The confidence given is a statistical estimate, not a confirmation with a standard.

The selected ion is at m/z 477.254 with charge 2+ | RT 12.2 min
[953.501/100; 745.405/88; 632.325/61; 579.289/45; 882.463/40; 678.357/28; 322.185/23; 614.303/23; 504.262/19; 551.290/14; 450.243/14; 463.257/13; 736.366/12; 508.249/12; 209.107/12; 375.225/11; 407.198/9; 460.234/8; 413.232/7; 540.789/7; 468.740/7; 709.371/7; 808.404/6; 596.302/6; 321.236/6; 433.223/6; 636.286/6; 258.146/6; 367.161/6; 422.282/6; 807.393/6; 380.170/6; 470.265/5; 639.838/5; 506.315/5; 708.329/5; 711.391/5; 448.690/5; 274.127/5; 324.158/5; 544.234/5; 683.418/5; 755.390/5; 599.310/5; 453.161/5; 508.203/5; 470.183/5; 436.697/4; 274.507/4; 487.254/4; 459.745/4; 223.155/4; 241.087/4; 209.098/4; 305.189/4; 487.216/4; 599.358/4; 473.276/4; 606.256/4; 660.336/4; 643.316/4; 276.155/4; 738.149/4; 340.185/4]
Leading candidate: AHLQEVEK, 0.99
PTMs: none; Molecular formula: C41H68N12O14; Bond coverage: 7 of 7; Species: Akkermansia muciniphila; Peptide ends: one end was not made by the enzyme
Matched peaks: p+ (953.501), y6+ (745.405), y5+ (632.325), b5+ (579.289), y7+ (882.463), b6+ (678.357), b3+ (322.185), y5-H2O+ (614.303), y4+ (504.262), a5+ (551.290), b4+ (450.243), int(HLQE) (508.249), b2+ (209.107), y3+ (375.225), p-NH3++ (468.740), b4-NH3+ (433.223), y2-H2O+ (258.146), b7+ (807.393), b6-H2O+ (660.336), y2+ (276.155)

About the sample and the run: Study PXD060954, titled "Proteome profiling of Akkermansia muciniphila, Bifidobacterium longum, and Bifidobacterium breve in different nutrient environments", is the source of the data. This one is from Akkermansia muciniphila ATCC BAA-835. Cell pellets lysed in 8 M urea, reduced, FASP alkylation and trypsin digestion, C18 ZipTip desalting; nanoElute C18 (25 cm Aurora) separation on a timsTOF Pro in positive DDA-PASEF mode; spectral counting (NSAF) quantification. Sample details: strain: ATCC BAA-835; treatment: monoculture; medium: BHI base medium; material: cell pellet; time: 24 h. Protease used: trypsin. Spectrometer: timsTOF Pro.